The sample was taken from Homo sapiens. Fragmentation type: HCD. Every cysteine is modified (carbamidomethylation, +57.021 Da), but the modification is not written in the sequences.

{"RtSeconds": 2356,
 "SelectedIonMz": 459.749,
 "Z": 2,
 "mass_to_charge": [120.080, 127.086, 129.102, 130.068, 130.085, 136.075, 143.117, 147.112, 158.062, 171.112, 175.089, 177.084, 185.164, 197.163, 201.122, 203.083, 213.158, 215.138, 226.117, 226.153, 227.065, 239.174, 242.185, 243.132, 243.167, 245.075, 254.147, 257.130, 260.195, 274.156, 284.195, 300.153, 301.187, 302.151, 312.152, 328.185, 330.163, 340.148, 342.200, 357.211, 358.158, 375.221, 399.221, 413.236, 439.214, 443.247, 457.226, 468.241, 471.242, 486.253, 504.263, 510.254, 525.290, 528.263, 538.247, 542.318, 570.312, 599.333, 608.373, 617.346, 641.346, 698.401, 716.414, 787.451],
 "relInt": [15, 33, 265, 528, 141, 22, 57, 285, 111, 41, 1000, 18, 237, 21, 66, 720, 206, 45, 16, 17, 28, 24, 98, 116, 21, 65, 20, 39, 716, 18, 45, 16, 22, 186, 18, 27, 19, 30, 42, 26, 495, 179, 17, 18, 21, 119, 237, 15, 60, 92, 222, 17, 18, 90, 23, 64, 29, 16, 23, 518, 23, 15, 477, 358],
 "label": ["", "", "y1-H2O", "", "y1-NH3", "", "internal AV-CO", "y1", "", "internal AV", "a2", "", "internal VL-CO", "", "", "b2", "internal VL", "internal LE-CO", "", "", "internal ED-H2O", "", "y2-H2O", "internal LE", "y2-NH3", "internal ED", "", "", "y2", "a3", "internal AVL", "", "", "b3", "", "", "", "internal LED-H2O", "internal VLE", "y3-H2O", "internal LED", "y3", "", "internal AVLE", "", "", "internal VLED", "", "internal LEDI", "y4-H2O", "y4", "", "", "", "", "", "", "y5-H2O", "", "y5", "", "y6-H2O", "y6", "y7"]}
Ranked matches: {"MAVLEDIK": "confident"}
Elemental formula: C40H71N9O13S; Theoretical neutral mass: 917.4892 Da; Share of listed intensity explained: 83%; Protein: UBX domain-containing protein 6 (UBXN6, Q9BZV1); Position in protein: 412-419; Neutral mass: 917.483 Da; Order not shown by the fragments: none